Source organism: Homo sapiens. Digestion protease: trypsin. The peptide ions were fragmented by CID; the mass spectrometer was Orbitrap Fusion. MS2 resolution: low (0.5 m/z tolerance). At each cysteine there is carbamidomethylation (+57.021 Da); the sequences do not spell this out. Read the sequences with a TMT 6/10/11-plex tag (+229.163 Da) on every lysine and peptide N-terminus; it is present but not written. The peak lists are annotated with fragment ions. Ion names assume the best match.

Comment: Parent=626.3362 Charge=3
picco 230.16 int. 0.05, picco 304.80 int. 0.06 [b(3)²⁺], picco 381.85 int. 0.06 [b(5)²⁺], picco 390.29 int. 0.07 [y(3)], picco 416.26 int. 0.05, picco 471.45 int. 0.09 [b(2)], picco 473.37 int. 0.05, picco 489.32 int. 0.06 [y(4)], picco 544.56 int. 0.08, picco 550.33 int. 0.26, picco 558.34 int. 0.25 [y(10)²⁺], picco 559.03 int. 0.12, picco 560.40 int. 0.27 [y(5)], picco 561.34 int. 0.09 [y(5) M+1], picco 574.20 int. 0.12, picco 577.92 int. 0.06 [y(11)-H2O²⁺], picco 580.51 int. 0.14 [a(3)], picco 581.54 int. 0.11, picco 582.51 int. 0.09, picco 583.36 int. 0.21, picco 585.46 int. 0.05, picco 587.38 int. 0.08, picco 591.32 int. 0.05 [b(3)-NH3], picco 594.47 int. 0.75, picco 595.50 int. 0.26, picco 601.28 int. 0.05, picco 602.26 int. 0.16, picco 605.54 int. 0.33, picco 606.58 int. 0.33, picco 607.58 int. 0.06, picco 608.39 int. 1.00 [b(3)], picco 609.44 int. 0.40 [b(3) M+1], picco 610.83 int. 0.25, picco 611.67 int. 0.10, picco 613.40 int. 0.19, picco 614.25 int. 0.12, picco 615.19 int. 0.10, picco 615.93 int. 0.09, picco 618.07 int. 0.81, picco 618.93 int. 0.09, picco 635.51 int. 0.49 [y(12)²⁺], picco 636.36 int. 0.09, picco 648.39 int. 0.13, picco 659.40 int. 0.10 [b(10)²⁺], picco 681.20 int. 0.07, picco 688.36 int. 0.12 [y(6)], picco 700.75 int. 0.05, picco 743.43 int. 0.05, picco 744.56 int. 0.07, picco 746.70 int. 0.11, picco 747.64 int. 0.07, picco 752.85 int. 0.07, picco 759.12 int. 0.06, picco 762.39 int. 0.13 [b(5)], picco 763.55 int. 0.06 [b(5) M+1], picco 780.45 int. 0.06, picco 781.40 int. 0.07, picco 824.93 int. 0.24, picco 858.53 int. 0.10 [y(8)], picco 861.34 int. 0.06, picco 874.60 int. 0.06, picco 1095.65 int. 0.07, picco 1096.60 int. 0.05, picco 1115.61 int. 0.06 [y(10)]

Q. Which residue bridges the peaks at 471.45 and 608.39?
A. The difference is 136.94, which corresponds to histidine (H), residue mass 137.06.

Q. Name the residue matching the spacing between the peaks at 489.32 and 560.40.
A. The distance between the peaks is 71.08, which fits the residue mass of alanine (A), 71.04.

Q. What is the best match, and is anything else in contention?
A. QLHPGPCGLQAVSQR - very strong

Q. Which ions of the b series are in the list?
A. b2, b3, b5 and b10.